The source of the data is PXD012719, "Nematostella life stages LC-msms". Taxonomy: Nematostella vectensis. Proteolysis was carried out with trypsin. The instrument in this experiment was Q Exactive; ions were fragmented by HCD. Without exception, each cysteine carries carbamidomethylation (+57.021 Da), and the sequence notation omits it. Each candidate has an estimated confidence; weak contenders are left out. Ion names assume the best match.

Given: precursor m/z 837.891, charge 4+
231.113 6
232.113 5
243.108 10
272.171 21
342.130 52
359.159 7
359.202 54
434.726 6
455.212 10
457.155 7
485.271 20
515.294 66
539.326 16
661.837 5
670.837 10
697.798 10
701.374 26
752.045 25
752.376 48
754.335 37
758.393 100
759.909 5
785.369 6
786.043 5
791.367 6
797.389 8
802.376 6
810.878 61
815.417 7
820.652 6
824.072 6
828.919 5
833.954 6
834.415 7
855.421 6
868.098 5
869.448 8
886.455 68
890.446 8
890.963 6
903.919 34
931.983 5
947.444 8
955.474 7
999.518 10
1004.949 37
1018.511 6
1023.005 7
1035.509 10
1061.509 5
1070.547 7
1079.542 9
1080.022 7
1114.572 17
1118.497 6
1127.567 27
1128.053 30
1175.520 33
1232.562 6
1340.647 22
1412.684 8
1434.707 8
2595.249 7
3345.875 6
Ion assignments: 272.171 y2 +PR, 359.202 y3 +S, 515.294 y5 +GV, 701.374 y6 +W, 758.393 y7 +G, 886.455 y8 +Q, 999.518 y9 +I, 1114.572 y10 +D, 1340.647 y12 +PE, 670.837 y12(2+), 1035.509 y18(2+), 485.271 b4, 834.415 b7 +PHD, 697.798 b12(2+), 754.335 b13(2+) +L, 810.878 b14(2+) +L, 903.919 b15(2+) +W, 947.444 b16(2+) +S, 1004.949 b17(2+) +D, 1175.520 b20(2+) +PED, 434.726 y8-H2O(2+), 661.837 y12-H2O(2+), 802.376 b14-NH3(2+), 342.130 int(DPE), 455.212 int(PEDI), 457.155 int(DPED)
Top candidate: KQEVPHDGPMCDLLWSDPEDIQGWGVSPR - firm, 99%
Chemical formula: C146H218N40O47S2; Calculated monoisotopic mass: 3347.5339 Da; Intensity explained: 67%; Bonds covered: 17 of 28; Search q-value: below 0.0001; Organism: Nematostella vectensis